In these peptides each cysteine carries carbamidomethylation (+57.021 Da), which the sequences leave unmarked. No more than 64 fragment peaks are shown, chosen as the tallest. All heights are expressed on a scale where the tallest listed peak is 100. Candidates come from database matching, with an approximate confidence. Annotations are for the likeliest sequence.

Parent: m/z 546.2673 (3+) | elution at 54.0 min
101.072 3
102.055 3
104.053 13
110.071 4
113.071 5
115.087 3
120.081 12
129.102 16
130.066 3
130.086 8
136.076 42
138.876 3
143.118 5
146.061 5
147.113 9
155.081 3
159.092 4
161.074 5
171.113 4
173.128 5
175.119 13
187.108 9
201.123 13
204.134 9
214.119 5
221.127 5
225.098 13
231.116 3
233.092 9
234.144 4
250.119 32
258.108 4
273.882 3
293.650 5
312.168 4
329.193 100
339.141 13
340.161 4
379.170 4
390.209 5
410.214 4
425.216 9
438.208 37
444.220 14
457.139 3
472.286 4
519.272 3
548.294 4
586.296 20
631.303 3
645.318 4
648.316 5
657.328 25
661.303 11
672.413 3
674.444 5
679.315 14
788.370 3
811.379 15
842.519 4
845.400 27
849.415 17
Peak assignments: none
First choice: no confident match

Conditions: Enzyme: trypsin. Tandem mass spectra were obtained on Q Exactive HF by means of HCD fragmentation.